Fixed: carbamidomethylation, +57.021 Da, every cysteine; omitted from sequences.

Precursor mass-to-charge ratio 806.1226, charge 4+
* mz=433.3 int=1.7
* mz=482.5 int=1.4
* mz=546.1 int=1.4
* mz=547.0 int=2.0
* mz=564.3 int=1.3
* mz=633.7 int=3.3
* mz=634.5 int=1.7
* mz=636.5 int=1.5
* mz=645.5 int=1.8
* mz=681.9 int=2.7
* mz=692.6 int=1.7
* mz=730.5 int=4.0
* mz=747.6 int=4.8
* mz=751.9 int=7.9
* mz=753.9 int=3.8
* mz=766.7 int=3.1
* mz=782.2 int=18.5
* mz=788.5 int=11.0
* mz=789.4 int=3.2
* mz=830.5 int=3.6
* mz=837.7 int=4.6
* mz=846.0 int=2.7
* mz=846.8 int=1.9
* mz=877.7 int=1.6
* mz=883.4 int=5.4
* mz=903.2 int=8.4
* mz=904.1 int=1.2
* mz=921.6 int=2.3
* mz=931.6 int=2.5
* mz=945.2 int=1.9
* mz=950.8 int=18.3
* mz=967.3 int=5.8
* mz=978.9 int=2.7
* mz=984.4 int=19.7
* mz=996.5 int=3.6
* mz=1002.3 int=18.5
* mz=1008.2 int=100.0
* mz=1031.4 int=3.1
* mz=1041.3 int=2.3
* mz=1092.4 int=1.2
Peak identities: y9 2+ = 547.0 | y13 2+ = 782.2 | y14 2+ +Q = 846.0 | y15 2+ +N = 903.2 | y16 2+ +Q = 967.3 | y18 3+ +QQ = 730.5 | y23 3+ = 921.6 | y24 3+ +S = 950.8 | y25 3+ +T = 984.4 | b14 2+ = 766.7 | b15 2+ +Q = 830.5 | b18 2+ +PEE = 1008.2
Proposed peptide: TVATSDNKDTQQQNQPEEDERQGLNGYR
Est. probability: 0.99
Bond coverage: 10 of 27
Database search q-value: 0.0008
Protein: Uncharacterized protein (NWMN_2489, A0A0H3KJ14)
Residues: 10-37
Species: Staphylococcus aureus
Order not shown by the fragments: T1-A3, D6-T10, P16-E18, E20-R28

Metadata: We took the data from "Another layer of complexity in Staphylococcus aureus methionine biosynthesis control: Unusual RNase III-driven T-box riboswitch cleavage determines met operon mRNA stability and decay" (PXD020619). The sample was prepared from Staphylococcus aureus subsp. aureus str. Newman. Conditions of this sample: strain: Newman; material: cells; medium: chemically defined medium without methionine; treatment: methionine addition after methionine deprivation; dose: 10 mM methionine. Proteolytic enzyme: trypsin. Expect fragment mass errors of up to 0.5 m/z.